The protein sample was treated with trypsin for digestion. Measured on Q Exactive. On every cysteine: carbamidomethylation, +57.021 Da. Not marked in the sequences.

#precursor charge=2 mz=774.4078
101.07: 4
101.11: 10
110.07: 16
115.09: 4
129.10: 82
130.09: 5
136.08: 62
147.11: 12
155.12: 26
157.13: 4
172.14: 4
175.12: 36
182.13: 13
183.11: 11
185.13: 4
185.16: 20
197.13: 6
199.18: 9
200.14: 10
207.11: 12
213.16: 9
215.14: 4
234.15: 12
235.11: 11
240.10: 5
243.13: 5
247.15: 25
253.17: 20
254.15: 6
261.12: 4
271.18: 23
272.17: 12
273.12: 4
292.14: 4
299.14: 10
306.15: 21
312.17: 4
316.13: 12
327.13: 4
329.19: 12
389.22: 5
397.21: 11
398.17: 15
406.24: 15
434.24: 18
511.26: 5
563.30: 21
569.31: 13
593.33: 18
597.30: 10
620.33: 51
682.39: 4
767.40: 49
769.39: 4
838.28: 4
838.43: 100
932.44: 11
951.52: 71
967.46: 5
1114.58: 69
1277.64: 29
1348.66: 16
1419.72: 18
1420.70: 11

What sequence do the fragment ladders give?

Precursor at m/z 774.4078 and 2+, hence neutral mass 1546.801 Da.

y ladder, read from the C-terminal end, beginning with water plus a proton (19.018):
y1 175.12: +156.10 = R
y2 272.17: +97.05 = P
y3 329.19: +57.02 = G
y5 563.30: +234.11 = tentatively A + Y, or F + S, or H + P, order unknown
y6 620.33: +57.03 = G
y7 767.40: +147.07 = F
y8 838.43: +71.03 = A
y9 951.52: +113.09 = L/I
y10 1114.58: +163.06 = Y
y11 1277.64: +163.06 = Y
y13 1419.72: +142.08 = a gap consistent with A + A
From: last y ion; to: whole peptide (MH+); difference: 128.09 = K

b series from the N-terminal end, starting value H+ (1.007):
b2 200.14: +199.13 = tentatively A + K, order unknown
b3 271.18: +71.04 = A
b4 434.24: +163.06 = Y
b5 597.30: +163.06 = Y

b 200.14 plus y 1419.72 differs from the neutral mass plus two protons by 71.04 = A

Reading, N- to C-terminus: KAAYYLAFG<234.11>GPR (unresolved stretches are given as masses). L = Leu or Ile.

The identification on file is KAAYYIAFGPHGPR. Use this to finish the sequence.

234.11: PH, 234.112 by calculation
Whole peptide: calculated 1546.804 Da, measured 1546.801.

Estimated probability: 0.99
Annotated peaks: y1 (175.12), y2 (272.17), y3 (329.19), y5 (563.30), y6 (620.33), y7 (767.40), y8 (838.43), y9 (951.52), y10 (1114.58), y11 (1277.64), y13 (1419.72), b2 (200.14), b3 (271.18), b4 (434.24), b5 (597.30), y3-NH3 (312.17), b2-H2O (182.13), b2-NH3 (183.11), b3-H2O (253.17), b3-NH3 (254.15), a1 (101.11), a2 (172.14), a4 (406.24), a5 (569.31), internal IA-CO (157.13), internal IA (185.13), internal AY-CO (207.11), internal AY (235.11), internal GPH (292.14), internal YY-CO (299.14), internal AAY (306.15), internal YY (327.13), internal AYY (398.17), internal AYYI (511.26), H immonium (110.07), Y immonium (136.08)